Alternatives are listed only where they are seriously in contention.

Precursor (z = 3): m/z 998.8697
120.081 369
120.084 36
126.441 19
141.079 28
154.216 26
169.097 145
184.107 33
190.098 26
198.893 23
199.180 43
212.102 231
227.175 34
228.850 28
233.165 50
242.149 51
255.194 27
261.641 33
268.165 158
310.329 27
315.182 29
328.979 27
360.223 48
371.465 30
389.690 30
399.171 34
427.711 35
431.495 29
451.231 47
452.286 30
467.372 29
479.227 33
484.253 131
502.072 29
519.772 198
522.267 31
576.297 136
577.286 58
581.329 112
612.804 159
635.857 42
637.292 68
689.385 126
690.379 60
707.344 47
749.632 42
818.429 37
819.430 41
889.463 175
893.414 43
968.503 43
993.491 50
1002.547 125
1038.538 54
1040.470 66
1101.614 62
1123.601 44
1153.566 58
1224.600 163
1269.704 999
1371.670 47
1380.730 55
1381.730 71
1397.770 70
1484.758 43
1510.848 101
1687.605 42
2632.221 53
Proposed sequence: DAPNPAAANAFIAFILQPAVIAEITDNVK, near certain
PTMs: none; Precursor error: +0.3 ppm; Explained intensity: 70%; Backbone bonds with an ion: 16 of 28; Order taken from the database: D1-A7, A8-A10, P18-A19, T25-D26, N27-K29
Peak identities: y3 at 360.223 | y5 at 576.297 | y6 at 689.385 | y7 at 818.429 | y8 at 889.463 | y9 at 1002.547 | y10 at 1101.614 | y12 at 1269.704 | y13 at 1397.770 | y14 at 1510.848 | b7 at 637.292 | b10 at 893.414 | b11 at 1040.470 | b12 at 1153.566 | b13 at 1224.600 | b14 at 1371.670 | b15 at 1484.758 | y13-NH3 at 1380.730 | y13-H2O++ at 690.379 | internal AP at 169.097 | internal PN-CO at 184.107 | internal IL-CO at 199.180 | internal PN at 212.102 | internal IL at 227.175 | internal LQ at 242.149 | internal PAV at 268.165 | internal PNPAA at 451.231 | internal ILQP at 452.286 | internal PNPAAA at 522.267 | internal PAVIAE at 581.329 | imm(F) at 120.081 | y13-NH3 isotope at 1381.730

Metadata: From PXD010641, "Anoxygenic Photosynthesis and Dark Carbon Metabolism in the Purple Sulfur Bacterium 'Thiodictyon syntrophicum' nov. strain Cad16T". The sample originates from Candidatus Thiodictyon syntrophicum str. Cad16. Conditions of this sample: strain: Cad16T; genome: GCA_002813775.1; material: cells from in situ dialysis bag culture; medium: autotrophic Pfennig's medium II; setting: Lake Cadagno chemocline, in situ. Digestion was done with trypsin. For these measurements the instrument was Q Exactive and fragmentation was done by HCD.